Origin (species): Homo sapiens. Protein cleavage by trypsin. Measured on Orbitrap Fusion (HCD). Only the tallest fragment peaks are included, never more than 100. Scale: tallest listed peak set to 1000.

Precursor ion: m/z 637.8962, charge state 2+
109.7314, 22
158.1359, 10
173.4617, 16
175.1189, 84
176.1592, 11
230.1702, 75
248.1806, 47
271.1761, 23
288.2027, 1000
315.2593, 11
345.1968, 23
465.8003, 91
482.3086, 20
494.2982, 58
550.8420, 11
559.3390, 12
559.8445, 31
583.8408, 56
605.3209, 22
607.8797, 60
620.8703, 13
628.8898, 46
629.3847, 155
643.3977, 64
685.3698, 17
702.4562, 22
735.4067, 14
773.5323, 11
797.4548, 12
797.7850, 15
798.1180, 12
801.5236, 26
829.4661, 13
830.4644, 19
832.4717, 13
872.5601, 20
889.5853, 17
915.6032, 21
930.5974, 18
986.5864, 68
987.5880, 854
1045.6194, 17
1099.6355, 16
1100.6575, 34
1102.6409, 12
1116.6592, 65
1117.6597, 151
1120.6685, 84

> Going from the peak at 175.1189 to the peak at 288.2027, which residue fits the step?
Spacing 113.0838 -> leucine or isoleucine (L/I), residue mass 113.0841.

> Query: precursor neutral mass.
It is 1273.778 Da, since (m/z − 1.00728) × 2 gives that value.

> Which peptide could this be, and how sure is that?
[TMT6plex]-DK[TMT6plex]VADLR
Confidence in the match: almost certain
Competing matches: none

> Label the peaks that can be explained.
[(175.1189, "y1"), (288.2027, "y2"), (930.5974, "y6"), (465.8003, "y6^2"), (345.1968, "b1"), (702.4562, "b2"), (801.5236, "b3"), (872.5601, "b4"), (987.5880, "b5"), (494.2982, "b5^2"), (550.8420, "b6^2"), (271.1761, "y2-NH3"), (773.5323, "a3"), (628.8898, "precursor-H2O^2"), (629.3847, "precursor-NH3^2"), (643.3977, "internal K[TMT6plex]VAD"), (230.1702, "whole tag")]

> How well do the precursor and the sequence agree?
Theoretical m/z = 637.8953, thus error = +1.5 ppm.

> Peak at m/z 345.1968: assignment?
For m/z 345.1968, the assignment is b1: the first residue (D), charge 1+.

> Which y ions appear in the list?
y1, y2 and y6.